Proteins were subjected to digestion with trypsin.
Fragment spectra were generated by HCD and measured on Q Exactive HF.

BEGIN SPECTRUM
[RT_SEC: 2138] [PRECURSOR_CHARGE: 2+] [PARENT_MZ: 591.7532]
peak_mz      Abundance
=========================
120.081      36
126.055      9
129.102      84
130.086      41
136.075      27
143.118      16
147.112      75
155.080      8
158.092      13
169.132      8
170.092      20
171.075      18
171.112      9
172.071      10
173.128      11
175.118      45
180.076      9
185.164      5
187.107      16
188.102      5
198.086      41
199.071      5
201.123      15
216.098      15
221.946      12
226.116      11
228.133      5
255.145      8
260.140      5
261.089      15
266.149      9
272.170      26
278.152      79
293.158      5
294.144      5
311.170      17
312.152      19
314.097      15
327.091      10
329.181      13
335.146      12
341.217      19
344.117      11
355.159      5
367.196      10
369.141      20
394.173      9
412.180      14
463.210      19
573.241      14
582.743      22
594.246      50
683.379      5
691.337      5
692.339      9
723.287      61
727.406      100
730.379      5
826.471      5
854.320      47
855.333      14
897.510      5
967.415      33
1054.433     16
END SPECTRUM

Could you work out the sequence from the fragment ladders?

The 2+ precursor at m/z 591.7532 corresponds to a neutral mass of 1181.492 Da.

y ladder as read from the C-terminus, with water plus a proton (19.018) as the base:
y1 175.118: +156.100 = R
y2 335.146: +160.028 = C(+57.02)
y3 463.210: +128.064 = Q
y4 594.246: +131.036 = M
y5 723.287: +129.041 = E
y6 854.320: +131.033 = M
y7 967.415: +113.095 = L/I
y8 1054.433: +87.018 = S
The whole peptide (MH+) lies 128.07 above the last y ion, matching Q

b series read N-terminus first; origin at a proton (1.007):
b2 216.098: +215.091 = a gap (could be N + T, or Q + S, in either order)
b3 329.181: +113.083 = L/I

The matched sequence, QSLMEMQC[+57.0215]R, has a theoretical mass of 1181.499 Da. Note that the steps do not separate L from I.

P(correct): 0.99
Peaks accounted for:
y1-NH3: 158.092
y1: 175.118
a2: 188.102
b2-H2O: 198.086
b2-NH3: 199.071
b2: 216.098
b3-H2O: 311.170
b3-NH3: 312.152
b3: 329.181
y2: 335.146
y3: 463.210
prec-H2O 2+: 582.743
y4: 594.246
y5: 723.287
y6: 854.320
y7: 967.415
y8: 1054.433